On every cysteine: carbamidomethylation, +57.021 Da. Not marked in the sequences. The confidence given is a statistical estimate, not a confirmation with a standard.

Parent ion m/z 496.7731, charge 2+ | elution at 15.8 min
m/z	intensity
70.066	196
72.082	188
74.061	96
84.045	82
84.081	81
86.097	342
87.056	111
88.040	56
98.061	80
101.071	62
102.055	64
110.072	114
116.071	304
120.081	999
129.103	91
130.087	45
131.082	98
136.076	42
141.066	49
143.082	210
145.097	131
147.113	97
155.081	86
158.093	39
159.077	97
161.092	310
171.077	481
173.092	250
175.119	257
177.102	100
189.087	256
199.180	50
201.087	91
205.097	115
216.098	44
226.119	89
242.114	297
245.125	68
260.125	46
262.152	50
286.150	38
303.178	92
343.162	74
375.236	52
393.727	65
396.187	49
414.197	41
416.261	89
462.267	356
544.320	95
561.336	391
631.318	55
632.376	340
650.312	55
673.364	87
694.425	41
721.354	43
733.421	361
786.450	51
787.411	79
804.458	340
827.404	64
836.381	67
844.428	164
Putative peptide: STATAVSISR
Estimated probability: 99%
Molecular formula: C40H73N13O16; Calculated mass: 991.5298 Da; Share of listed intensity explained: 53%; Cleavages seen: 8 of 9; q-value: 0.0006; Order taken from the database: S1-T2
Fragment matches:
70.066	196	n/a
72.082	188	immonium V
74.061	96	immonium T
84.045	82	n/a
84.081	81	n/a
86.097	342	immonium L/I
87.056	111	n/a
88.040	56	n/a
98.061	80	n/a
101.071	62	n/a
102.055	64	n/a
110.072	114	n/a
116.071	304	n/a
120.081	999	n/a
129.103	91	n/a
130.087	45	n/a
131.082	98	n/a
136.076	42	n/a
141.066	49	n/a
143.082	210	n/a
145.097	131	internal-TA-CO
147.113	97	n/a
155.081	86	internal-TA-H2O
158.093	39	y1-NH3
159.077	97	n/a
161.092	310	a2
171.077	481	b2-H2O
173.092	250	internal-TA
175.119	257	y1
177.102	100	n/a
189.087	256	b2
199.180	50	n/a
201.087	91	n/a
205.097	115	n/a
216.098	44	n/a
226.119	89	n/a
242.114	297	b3-H2O
245.125	68	y2-NH3
260.125	46	b3
262.152	50	y2
286.150	38	n/a
303.178	92	n/a
343.162	74	b4-H2O
375.236	52	y3
393.727	65	y8-H2O^2
396.187	49	n/a
414.197	41	b5-H2O
416.261	89	n/a
462.267	356	y4
544.320	95	n/a
561.336	391	y5
631.318	55	n/a
632.376	340	y6
650.312	55	n/a
673.364	87	n/a
694.425	41	n/a
721.354	43	n/a
733.421	361	y7
786.450	51	y8-H2O
787.411	79	n/a
804.458	340	y8
827.404	64	n/a
836.381	67	n/a
844.428	164	n/a

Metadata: Apparently 1 µg total protein injected on a Q Exactive with a 12 cm column at room temperature; acetic acid may have been used in extraction. Enzyme: trypsin. Note that fragmentation was by HCD.